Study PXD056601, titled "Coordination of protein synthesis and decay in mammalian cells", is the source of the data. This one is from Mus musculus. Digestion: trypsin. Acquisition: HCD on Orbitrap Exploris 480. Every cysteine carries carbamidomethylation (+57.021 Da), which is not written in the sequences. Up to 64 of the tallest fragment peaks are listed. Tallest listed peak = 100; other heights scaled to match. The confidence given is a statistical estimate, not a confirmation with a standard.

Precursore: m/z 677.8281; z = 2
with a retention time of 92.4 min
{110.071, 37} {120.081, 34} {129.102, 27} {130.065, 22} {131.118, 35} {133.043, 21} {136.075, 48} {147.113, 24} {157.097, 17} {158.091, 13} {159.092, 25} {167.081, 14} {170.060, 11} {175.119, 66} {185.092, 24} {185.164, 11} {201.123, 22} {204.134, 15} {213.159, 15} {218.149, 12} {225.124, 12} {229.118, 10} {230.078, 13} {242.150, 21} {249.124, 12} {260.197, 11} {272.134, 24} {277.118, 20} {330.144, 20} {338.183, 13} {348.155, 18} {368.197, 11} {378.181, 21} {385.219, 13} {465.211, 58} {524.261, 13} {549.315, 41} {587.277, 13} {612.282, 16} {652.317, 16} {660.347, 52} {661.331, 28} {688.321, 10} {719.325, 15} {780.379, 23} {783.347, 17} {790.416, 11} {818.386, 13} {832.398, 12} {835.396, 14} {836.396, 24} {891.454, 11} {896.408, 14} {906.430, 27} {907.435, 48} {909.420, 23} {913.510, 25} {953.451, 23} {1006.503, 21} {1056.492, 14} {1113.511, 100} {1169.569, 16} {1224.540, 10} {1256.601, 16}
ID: LQGFEQQWYR (0.99)
Modified residues: none | Formula: C63H87N17O17 | Error: -3.6 ppm | Intensity explained: 31% | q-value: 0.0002 | Measured neutral mass: 1353.642 Da
Peaks accounted for: 120.08 is imm(F); 136.08 is imm(Y); 158.09 is y(1)-NH3; 159.09 is imm(W); 175.12 is y(1); 225.12 is b(2)-NH3; 242.15 is b(2); 338.18 is y(2); 524.26 is y(3); 612.28 is y(9)-H2O^2; 652.32 is y(4); 780.38 is y(5); 909.42 is y(6); 1056.49 is y(7); 1113.51 is y(8); 1224.54 is y(9)-NH3